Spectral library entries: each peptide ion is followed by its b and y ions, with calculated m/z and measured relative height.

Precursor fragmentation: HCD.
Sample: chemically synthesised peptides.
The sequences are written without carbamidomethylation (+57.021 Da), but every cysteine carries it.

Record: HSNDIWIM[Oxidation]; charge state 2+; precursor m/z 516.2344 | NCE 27
166.053	100	y1
225.098	3	b2
279.137	51	y2
377.169	6	b6^2+
454.168	14	b4
465.217	8	y3
567.252	46	b5
753.331	73	b6
866.416	34	b7

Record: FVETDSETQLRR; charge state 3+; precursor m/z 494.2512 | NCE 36
175.119	25	y1
247.144	13	b2
286.685	2	y4^2+
331.220	1	y2
337.209	17	y5^2+
401.730	3	y6^2+
444.304	2	y3
445.246	82	y7^2+
502.760	13	y8^2+
553.283	42	y9^2+
572.363	2	y4
617.805	100	y10^2+
667.339	30	y11^2+
673.410	3	y5
889.485	2	y7
1004.512	2	y8

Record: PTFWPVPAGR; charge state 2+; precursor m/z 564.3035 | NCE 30
175.119	1	y1
199.108	11	b2
298.679	2	y6^2+
346.176	19	b3
391.719	3	y7^2+
400.230	9	y4
499.299	3	y5
532.255	8	b4
596.352	100	y6
629.308	1	b5
782.431	24	y7
929.499	19	y8
1030.547	7	y9

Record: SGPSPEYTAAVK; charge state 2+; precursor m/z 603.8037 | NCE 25
145.061	2	b2
147.113	5	y1
242.114	7	b3
246.181	2	y2
317.218	3	y3
329.146	21	b4
388.255	1	y4
439.735	28	y8^2+
483.251	3	y9^2+
489.303	3	y5
531.777	99	y10^2+
555.241	1	b6
560.288	14	y11^2+
652.366	4	y6
781.409	4	y7
878.462	100	y8
961.426	2	b10
965.494	18	y9
1060.495	3	b11
1062.547	4	y10

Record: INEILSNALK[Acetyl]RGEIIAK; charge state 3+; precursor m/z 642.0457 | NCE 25
147.113	1	y1
218.150	1	y2
228.134	19	b2
357.177	22	b3
470.261	8	b4
478.798	1	y8^2+
535.340	2	y9^2+
570.859	2	y10^2+
583.345	2	b5
627.880	7	y11^2+
671.396	43	y12^2+
727.938	100	y13^2+
740.910	1	b13^2+
784.480	47	y14^2+
849.001	81	y15^2+
853.994	1	b15^2+
906.023	49	y16^2+

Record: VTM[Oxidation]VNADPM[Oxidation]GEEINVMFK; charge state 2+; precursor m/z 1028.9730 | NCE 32
147.113	10	y1
201.123	3	b2
294.181	22	y2
348.159	59	b3
425.222	37	y3
447.227	24	b4
524.290	11	y4
561.270	9	b5
632.307	15	b6
638.333	28	y5
655.810	25	y11^2+
747.334	15	b7
751.417	13	y6
880.460	13	y7
1009.502	7	y8
1066.524	20	y9
1213.559	3	y10
1310.612	100	y11
1425.639	18	y12
1496.676	12	y13
1610.719	11	y14

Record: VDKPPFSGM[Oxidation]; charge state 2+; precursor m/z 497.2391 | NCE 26
166.053	34	y1
215.103	23	b2
223.075	27	y2
310.107	17	y3
343.198	7	b3
390.191	3	y7^2+
414.716	2	b8^2+
440.250	3	b4
457.175	5	y4
554.228	12	y5
651.281	100	y6
684.372	13	b6
771.404	14	b7
779.376	60	y7
828.425	17	b8
894.403	81	y8

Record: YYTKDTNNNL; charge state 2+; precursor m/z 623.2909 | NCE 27
132.102	6	y1
246.145	22	y2
327.134	72	b2
360.188	6	y3
428.182	14	b3
474.231	3	y4
500.722	19	b8^2+
557.744	30	b9^2+
671.304	8	b5
818.400	19	y7
886.394	24	b7
919.448	100	y8
1000.437	38	b8
1082.511	15	y9
1114.480	13	b9

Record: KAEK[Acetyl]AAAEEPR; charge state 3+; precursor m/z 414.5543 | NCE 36
136.589	1	y2^2+
175.119	37	y1
200.139	11	b2
250.147	19	b4^2+
272.172	100	y2
285.666	6	b5^2+
329.182	11	b3
401.214	35	y3
499.287	46	b4
530.257	57	y4
570.325	43	b5
601.294	65	y5
641.362	16	b6
672.331	21	y6
712.399	5	b7
743.368	3	y7

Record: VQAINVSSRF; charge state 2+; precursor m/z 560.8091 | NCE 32
166.086	12	y1
228.134	43	b2
299.171	30	b3
409.219	3	y3
496.251	21	y4
595.320	12	y5
709.363	49	y6
822.447	34	y7
893.484	100	y8
1021.543	5	y9

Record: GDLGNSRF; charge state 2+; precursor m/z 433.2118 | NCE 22
166.086	26	y1
173.056	7	b2
286.140	13	b3
322.187	2	y2
343.161	5	b4
347.188	48	y6^2+
350.672	3	b7^2+
404.701	3	y7^2+
409.219	15	y3
457.204	2	b5
523.262	28	y4
580.284	100	y5
693.368	21	y6
700.337	13	b7

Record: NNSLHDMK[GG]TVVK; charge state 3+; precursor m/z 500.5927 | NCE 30
147.113	50	y1
173.128	12	y3^2+
229.093	20	b2
246.181	34	y2
316.125	3	b3
345.250	14	y3
410.241	4	y6^2+
446.297	60	y4
467.755	4	y7^2+
536.284	66	y8^2+
592.826	34	y9^2+
636.342	100	y10^2+
681.295	3	b6
688.435	13	y5
693.364	67	y11^2+
819.476	10	y6
934.503	23	y7
1071.562	7	y8

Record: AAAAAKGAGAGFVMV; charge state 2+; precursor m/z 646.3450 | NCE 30
118.086	5	y1
143.081	11	b2
214.119	15	b3
249.127	92	y2
285.156	16	b4
348.195	5	y3
356.193	12	b5
370.706	2	b10^2+
399.217	14	b11^2+
472.751	22	b12^2+
484.288	6	b6
522.285	7	b13^2+
541.309	5	b7
612.346	11	b8
669.368	4	b9
740.405	8	b10
797.426	55	b11
936.497	3	y10
944.495	100	b12
1007.534	7	y11
1043.563	58	b13
1078.571	3	y12
1174.604	4	b14

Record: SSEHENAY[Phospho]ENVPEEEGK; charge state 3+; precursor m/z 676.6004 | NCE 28
175.071	1	b2
204.134	5	y2
333.177	4	y3
344.661	26	y6^2+
441.173	2	b4
462.219	7	y4
499.666	10	b8^2+
564.188	6	b9^2+
570.215	2	b5
591.262	5	y5
621.209	14	b10^2+
670.743	17	b11^2+
684.258	2	b6
688.315	100	y6
755.295	16	b7
787.383	6	y7
901.426	3	y8
998.325	13	b8
1030.469	3	y9
1127.368	10	b9
1241.411	21	b10
1340.479	6	b11